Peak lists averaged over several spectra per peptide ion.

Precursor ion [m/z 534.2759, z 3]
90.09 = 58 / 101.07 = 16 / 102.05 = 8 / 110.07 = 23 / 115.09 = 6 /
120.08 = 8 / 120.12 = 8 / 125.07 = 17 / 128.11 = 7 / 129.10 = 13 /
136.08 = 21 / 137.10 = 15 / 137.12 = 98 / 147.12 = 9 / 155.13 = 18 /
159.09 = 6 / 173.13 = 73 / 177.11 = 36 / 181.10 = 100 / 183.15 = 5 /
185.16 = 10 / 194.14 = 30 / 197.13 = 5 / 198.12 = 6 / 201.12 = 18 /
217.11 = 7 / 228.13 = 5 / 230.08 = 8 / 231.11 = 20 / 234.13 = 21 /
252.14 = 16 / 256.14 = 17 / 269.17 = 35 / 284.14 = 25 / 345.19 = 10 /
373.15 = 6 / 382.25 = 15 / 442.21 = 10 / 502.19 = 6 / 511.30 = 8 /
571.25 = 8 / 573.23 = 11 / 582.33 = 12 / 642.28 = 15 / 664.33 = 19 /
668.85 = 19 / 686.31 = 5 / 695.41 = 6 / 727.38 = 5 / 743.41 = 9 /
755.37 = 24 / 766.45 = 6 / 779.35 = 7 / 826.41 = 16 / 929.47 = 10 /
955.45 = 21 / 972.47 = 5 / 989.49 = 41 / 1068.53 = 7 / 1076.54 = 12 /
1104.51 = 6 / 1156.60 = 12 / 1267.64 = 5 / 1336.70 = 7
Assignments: 102.05 [imm(E)], 120.08 [imm(F)], 137.12 [y1-H2O+], 155.13 [y1+], 173.13 [a2+], 201.12 [b2+], 252.14 [y2-NH3+], 269.17 [y2+], 382.25 [y3+], 511.30 [y4+], 582.33 [y5+], 695.41 [y6+], 766.45 [y7+], 1156.60 [y10+], 1336.70 [y12-CH4SO+]
What it could be:
1. TVPM(ox)FNEALAELNK(+8) 98%
Share of listed intensity explained: 30%; Bond coverage: 9 of 13; Protein match: Small ribosomal subunit protein uS2 (rpsB, P0A7V0); Protein's organism: Escherichia coli; Order taken from the database: T1-V2, P3-M4, F5-E7

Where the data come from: Sample origin: Escherichia coli. How were the ions fragmented? By HCD.